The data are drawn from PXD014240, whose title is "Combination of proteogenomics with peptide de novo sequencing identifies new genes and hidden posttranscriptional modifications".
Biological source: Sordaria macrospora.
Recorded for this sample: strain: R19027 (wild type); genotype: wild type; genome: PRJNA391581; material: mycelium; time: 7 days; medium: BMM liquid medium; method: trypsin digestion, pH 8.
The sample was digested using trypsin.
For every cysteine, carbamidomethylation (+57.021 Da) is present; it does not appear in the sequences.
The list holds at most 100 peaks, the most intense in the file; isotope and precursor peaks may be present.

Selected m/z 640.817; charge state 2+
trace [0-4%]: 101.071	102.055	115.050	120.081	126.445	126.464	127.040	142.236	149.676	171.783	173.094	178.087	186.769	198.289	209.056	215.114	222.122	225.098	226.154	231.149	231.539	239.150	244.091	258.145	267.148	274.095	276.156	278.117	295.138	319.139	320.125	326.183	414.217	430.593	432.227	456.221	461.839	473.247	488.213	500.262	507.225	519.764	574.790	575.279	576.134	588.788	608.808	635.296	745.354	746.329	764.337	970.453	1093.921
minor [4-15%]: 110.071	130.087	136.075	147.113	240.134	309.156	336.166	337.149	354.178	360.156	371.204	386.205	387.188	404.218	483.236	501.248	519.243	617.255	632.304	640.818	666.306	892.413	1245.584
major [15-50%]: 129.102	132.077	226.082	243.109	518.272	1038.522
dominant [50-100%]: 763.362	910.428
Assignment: NQKFPFDQEK (very strong, 99%)
PTMs: none
Molecular formula: C58H85N15O18
Monoisotopic mass: 1279.6197 Da
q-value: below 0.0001
From protein: Protein disulfide-isomerase (SMACR_00384, A0A8S8ZR77)
Species: Sordaria macrospora
Observed mass: 1279.619 Da
Order not fixed by the main ion series: N1-Q2
Explained peaks:
* 101.071 = imm Q
* 102.055 = imm E
* 120.081 = imm F
* 129.102 = y1-H2O+
* 130.087 = y1-NH3+
* 147.113 = y1+
* 215.114 = a2+
* 225.098 = b2-H2O+
* 226.082 = b2-NH3+
* 243.109 = b2+
* 244.091 = int(DQ)
* 258.145 = y2-H2O+
* 276.156 = y2+
* 354.178 = b3-NH3+
* 360.156 = int(PFD)
* 371.204 = b3+
* 386.205 = y3-H2O+
* 387.188 = y3-NH3+
* 404.218 = y3+
* 488.213 = int(PFDQ)
* 500.262 = b4-H2O+
* 501.248 = b4-NH3+
* 507.225 = int(FPFD)
* 518.272 = b4+
* 519.243 = y4+
* 519.764 = y8++
* 574.790 = y9-H2O++
* 575.279 = y9-NH3++
* 617.255 = int(PFDQE)
* 632.304 = precursor-NH3++
* 640.818 = precursor++
* 666.306 = y5+
* 746.329 = y6-NH3+
* 763.362 = y6+
* 892.413 = y7-H2O+
* 910.428 = y7+
* 1038.522 = y8+